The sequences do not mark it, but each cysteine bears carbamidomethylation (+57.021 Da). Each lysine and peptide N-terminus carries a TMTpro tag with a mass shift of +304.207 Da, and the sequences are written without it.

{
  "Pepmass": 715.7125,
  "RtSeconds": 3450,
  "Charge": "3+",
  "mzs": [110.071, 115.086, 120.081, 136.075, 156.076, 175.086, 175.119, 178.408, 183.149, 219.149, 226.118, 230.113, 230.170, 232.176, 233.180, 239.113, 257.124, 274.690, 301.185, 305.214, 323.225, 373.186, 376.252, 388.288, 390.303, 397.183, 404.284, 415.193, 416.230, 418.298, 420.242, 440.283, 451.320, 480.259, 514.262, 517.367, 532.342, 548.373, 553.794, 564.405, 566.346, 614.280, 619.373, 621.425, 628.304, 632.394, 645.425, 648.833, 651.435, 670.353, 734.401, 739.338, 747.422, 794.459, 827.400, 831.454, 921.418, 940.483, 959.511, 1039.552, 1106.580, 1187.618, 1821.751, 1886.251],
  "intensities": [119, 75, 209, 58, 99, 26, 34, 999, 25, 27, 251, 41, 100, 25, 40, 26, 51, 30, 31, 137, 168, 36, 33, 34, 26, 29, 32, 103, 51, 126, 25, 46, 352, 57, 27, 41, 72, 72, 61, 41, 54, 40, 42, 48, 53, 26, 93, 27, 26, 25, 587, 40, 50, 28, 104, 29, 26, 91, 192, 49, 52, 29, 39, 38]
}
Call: LNSDPQFVLAQNVGTTH
Probability correct: 99%
Other contenders: none
Modified residues: only the fixed ones
Mass error: -1.4 ppm
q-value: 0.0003
Taxon: Homo sapiens
Peptide ends: one end was not made by the enzyme
Order not shown by the fragments: A10-Q11, G14-T15
Peak identities:
m/z 110.071: imm. H
m/z 120.081: imm. F
m/z 156.076: y1+
m/z 239.113: y2-H2O+
m/z 257.124: y2+
m/z 305.214: tag ion
m/z 373.186: int PQF
m/z 390.303: a1+
m/z 397.183: y4-H2O+
m/z 415.193: y4+
m/z 418.298: b1+
m/z 514.262: y5+
m/z 532.342: b2+
m/z 619.373: b3+
m/z 628.304: y6+
m/z 648.833: y12-H2O++
m/z 734.401: b4+
m/z 739.338: y7-NH3+
m/z 827.400: y8+
m/z 831.454: b5+
m/z 940.483: y9+
m/z 959.511: b6+
m/z 1039.552: y10+
m/z 1106.580: b7+

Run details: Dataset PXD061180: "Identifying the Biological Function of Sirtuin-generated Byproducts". The material is from Homo sapiens. The sample: strain: HCT116; material: cell lysate; extract: soluble fraction after 48-58 °C heat gradient; multiplexed treatments: water control, O-acetyl-ADP-ribose, ADP-ribose, nicotinamide, NAD, AMP (1 mM each). The digestion used trypsin. Precursors were fragmented using HCD; instrument: Orbitrap Fusion Lumos.